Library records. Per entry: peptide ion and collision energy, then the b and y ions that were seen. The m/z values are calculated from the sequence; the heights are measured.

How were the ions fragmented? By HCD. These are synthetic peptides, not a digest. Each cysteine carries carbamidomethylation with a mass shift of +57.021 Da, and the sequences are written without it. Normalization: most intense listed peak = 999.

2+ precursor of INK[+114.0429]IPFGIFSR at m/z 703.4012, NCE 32
175.119	20	y1
228.134	20	b2
262.151	10	y2
409.219	30	y3
470.272	230	b3
579.325	30	y5
583.356	80	b4
646.859	10	y10^2+
726.393	20	y6
823.446	999	y7
936.530	150	y8
1178.668	50	y9

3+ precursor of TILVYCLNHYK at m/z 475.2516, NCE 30
147.113	200	y1
215.139	380	b2
310.176	140	y2
328.223	30	b3
417.700	110	y6^2+
447.235	110	y3
499.232	749	y7^2+
548.766	210	y8^2+
561.278	150	y4
605.308	450	y9^2+
674.362	320	y5
834.393	569	y6
997.456	999	y7
1096.524	90	y8

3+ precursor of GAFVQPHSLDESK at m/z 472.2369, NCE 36
129.066	470	b2
147.113	330	y1
234.145	749	y2
276.134	160	b3
363.187	210	y3
375.203	80	b4
408.198	539	y7^2+
456.725	529	y8^2+
478.214	210	y4
591.298	240	y5
678.330	909	y6
815.389	480	y7
912.442	999	y8
1040.501	20	y9

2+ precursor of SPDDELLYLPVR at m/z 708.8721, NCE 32
175.119	180	y1
185.092	180	b2
274.187	20	y2
300.119	200	b3
371.240	629	y3
415.146	270	b4
484.324	430	y4
544.189	260	b5
647.388	999	y5
657.273	180	b6
665.356	70	y11^2+
760.472	899	y6
770.357	60	b7
873.556	480	y7
933.420	30	b8
1002.598	190	y8
1117.625	180	y9
1232.652	230	y10

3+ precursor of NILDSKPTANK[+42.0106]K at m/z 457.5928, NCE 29
147.113	90	y1
216.134	260	y3^2+
228.134	220	b2
317.218	90	y2
341.218	10	b3
350.703	130	y6^2+
414.751	50	y7^2+
431.261	80	y3
458.267	240	y8^2+
502.298	90	y4
515.780	330	y9^2+
543.277	50	b5
572.322	609	y10^2+
603.346	70	y5
700.399	999	y6
915.526	60	y8
1030.553	20	y9

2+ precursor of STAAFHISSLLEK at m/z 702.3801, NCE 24
147.113	500	y1
260.124	250	b3
276.155	500	y2
331.161	500	b4
463.769	250	y8^2+
537.303	500	y9^2+
572.822	500	y10^2+
608.340	749	y11^2+
615.289	500	b6
676.388	749	y6
728.373	500	b7
789.472	749	y7
926.531	999	y8
1073.599	500	y9
1128.605	500	b11
1257.647	250	b12

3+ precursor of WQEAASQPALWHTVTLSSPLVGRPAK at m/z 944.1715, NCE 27
147.113	27	y1
315.145	519	b2
315.203	40	y3
419.269	27	y8^2+
444.188	240	b3
515.225	160	b4
528.325	67	y5
586.262	107	b5
673.294	40	b6
713.425	27	y14^2+
781.954	80	y15^2+
801.353	120	b7
837.531	240	y8
874.994	67	y16^2+
924.562	93	y9
931.536	53	y17^2+
967.055	27	y18^2+
1011.595	160	y10
1015.581	999	y19^2+
1079.610	120	y20^2+
1123.126	519	y21^2+
1158.645	480	y22^2+
1194.163	426	y23^2+
1225.726	107	y12
1258.685	959	y24^2+
1322.714	53	y25^2+
1324.795	67	y13
1425.842	80	y14
1562.901	67	y15
1748.981	27	y16

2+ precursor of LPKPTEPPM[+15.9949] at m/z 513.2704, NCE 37
166.053	120	y1
211.144	80	b2
263.106	749	y2
339.239	110	b3
360.159	999	y3
382.221	50	b7^2+
436.292	60	b4
456.728	60	y8^2+
537.340	20	b5
666.382	210	b6
687.302	100	y6
763.435	60	b7
815.397	50	y7
912.450	50	y8